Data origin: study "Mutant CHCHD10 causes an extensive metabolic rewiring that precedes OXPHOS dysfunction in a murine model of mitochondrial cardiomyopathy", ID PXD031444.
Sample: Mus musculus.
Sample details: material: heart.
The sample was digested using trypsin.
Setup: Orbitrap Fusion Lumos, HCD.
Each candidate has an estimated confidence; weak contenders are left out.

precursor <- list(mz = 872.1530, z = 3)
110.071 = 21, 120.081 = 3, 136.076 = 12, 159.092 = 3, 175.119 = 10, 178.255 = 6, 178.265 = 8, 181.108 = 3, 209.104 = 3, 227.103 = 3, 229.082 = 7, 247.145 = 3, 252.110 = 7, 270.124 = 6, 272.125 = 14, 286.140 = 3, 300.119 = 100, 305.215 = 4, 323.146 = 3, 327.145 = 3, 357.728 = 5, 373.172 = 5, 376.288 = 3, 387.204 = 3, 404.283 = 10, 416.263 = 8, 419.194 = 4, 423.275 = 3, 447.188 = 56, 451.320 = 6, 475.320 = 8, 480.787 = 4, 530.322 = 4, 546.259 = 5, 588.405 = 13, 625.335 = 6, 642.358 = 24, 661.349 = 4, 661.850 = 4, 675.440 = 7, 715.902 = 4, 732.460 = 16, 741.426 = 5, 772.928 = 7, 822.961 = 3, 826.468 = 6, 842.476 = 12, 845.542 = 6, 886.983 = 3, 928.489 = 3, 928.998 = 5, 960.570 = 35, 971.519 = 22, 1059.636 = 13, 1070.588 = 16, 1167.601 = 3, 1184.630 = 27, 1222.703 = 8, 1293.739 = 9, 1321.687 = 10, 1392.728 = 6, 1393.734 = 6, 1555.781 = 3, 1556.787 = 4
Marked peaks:
  175.12 y1+
  416.26 y3+
  642.36 y5+
  741.43 y6+
  842.48 y7+
  971.52 y8+
  1070.59 y9+
  1184.63 y10+
  1321.69 y11+
  661.35 y11++
  1392.73 y12+
  1555.78 y13+
  404.28 b1+
  475.32 b2+
  588.41 b3+
  675.44 b4+
  732.46 b5+
  845.54 b6+
  960.57 b7+
  1059.64 b8+
  1222.70 b9+
  1293.74 b10+
  715.90 b11++
  772.93 b12++
  886.98 b14++
  625.34 y5-NH3+
  1167.60 y10-NH3+
  929.00 b15-NH3++
  376.29 a1+
  181.11 int(AH-CO)
  209.10 int(AH)
  227.10 int(PE)
  252.11 int(HN)
  286.14 int(GLD)
  323.15 int(AHN)
  373.17 int(SGLD)
  110.07 imm H
  136.08 imm Y
  305.22 whole tag
  661.85 y11++ 13C
  1393.73 y12+ 13C
  1556.79 y13+ 13C
Candidate: (+304.21)-VALSGLDVYAHNVETVPELQR
Reliability: probable
Modified residues: a TMTpro tag on the N-terminus | Monoisotopic mass: 2613.4087 Da | Precursor error: +10.9 ppm | Intensity explained: 60% | Bond coverage: 18 of 20 | From protein: Lipoyl synthase, mitochondrial (Lias, Q99M04) | Protein positions: 225-245 | Protein's organism: Mus musculus | Observed mass: 2613.437 Da | Residues the ladder does not order: P17-E18, L19-Q20